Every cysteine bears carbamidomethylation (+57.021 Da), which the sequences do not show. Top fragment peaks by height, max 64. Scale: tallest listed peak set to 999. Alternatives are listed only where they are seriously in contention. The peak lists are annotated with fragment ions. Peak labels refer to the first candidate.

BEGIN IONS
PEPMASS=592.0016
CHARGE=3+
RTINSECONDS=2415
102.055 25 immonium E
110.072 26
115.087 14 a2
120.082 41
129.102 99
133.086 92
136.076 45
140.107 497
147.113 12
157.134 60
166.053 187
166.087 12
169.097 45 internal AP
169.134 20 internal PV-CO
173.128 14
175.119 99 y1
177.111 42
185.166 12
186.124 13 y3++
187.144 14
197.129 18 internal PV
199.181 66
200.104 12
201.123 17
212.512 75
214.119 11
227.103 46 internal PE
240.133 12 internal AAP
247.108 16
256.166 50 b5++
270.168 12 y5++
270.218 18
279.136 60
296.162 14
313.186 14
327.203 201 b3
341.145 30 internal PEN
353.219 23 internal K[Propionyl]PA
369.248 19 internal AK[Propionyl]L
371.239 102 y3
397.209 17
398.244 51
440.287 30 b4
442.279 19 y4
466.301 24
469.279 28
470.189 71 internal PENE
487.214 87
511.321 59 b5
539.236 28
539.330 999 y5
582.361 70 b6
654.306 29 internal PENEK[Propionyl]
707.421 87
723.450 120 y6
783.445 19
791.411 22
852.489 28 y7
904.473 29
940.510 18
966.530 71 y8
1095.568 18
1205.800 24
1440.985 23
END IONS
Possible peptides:
#1 AAK[Propionyl]LAAPENEK[Propionyl]PAPVR (0.90)
PTMs: propionylation on K3 and propionylation on K11 | Formula: C79H132N22O24 | Error: +2.5 ppm | Explained intensity: 53% | Bond coverage: 11 of 15 | From protein: Small ribosomal subunit protein uS19 (RPS15, Q01855) | Organism: Saccharomyces cerevisiae | Precursor neutral mass: 1772.983 Da | Residues the ladder does not order: A1-K3, P7-E8, P14-V15

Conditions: Organism of origin: Saccharomyces cerevisiae. Digestion enzyme: trypsin. Analysis was carried out on Q Exactive HF.